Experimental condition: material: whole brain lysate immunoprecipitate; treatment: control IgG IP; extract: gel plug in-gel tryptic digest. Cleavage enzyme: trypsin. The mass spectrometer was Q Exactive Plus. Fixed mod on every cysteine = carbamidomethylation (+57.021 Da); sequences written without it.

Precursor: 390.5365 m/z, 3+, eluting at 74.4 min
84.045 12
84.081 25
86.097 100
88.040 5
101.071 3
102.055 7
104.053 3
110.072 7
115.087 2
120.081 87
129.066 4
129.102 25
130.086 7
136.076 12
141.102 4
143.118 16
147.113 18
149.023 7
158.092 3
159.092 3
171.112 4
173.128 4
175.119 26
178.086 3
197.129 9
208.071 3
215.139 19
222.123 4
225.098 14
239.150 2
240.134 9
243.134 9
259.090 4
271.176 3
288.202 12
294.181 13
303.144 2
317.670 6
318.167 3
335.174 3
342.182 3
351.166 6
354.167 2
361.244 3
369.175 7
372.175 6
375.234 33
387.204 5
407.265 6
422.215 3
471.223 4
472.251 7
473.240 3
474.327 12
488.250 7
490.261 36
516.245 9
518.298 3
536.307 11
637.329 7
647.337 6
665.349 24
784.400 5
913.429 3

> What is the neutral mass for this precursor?
Taking the proton mass 1.00728 off the m/z and then multiplying by 3 gives 1168.588 Da.

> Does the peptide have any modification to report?
No, nothing to report.

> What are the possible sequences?
QKEFFDSIR
ID confidence: 99%

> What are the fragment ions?
84.05 Imm-E-H2O | 84.08 Imm-K-NH3 | 86.10 Imm-L/I | 88.04 Imm-D | 101.07 a(1) | 102.06 Imm-E | 120.08 b(2)-H2O²⁺ | 158.09 y(1)-NH3 | 175.12 y(1) | 239.15 b(2)-H2O | 240.13 b(2)-NH3 | 271.18 y(2)-NH3 | 288.20 y(2) | 369.18 b(3)-NH3 | 375.23 y(3) | 472.25 y(4)-H2O | 490.26 y(4) | 516.25 b(4)-NH3 | 637.33 y(5) | 784.40 y(6)

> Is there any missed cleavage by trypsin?
Uncut after K2; total 1.

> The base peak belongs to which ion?
That's Imm-L/I at m/z 86.097, in other words the immonium ion of leucine or isoleucine.